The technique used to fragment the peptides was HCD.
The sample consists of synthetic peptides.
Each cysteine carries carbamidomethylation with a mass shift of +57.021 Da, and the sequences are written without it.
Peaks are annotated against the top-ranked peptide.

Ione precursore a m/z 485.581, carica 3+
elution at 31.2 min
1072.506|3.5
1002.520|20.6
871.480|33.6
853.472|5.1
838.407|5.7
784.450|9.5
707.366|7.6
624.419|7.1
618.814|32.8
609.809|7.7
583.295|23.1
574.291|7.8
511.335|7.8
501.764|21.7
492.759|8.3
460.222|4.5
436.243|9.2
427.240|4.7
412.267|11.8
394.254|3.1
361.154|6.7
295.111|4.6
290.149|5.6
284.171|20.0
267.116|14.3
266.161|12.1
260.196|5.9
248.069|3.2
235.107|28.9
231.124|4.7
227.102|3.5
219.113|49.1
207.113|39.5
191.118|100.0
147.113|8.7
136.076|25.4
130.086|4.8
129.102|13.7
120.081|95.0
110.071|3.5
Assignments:
  147.11 y1
  284.17 y2
  412.27 y3
  511.34 y4
  624.42 y5
  784.45 y6
  871.48 y7
  436.24 y7(2+)
  1002.52 y8
  501.76 y8(2+)
  583.30 y9(2+)
  618.81 y10(2+)
  219.11 b2
  290.15 b3
  129.10 y1-18
  130.09 y1-17
  266.16 y2-18
  394.25 y3-18
  853.47 y7-18
  427.24 y7-18(2+)
  492.76 y8-18(2+)
  574.29 y9-18(2+)
  609.81 y10-18(2+)
  191.12 a2
  207.11 internal-AY-28
  235.11 internal-AY
  248.07 internal-SC
  267.12 internal-YM-28
  295.11 internal-YM
  361.15 internal-SCL
  460.22 internal-SCLV
  110.07 immonium H
  120.08 immonium F
  136.08 immonium Y
Assignment: AFAYMSCLVKHK (very strong, 99%)
Modifications: only the fixed ones
Calculated mass: 1453.7210 Da
Bond coverage: 10 of 11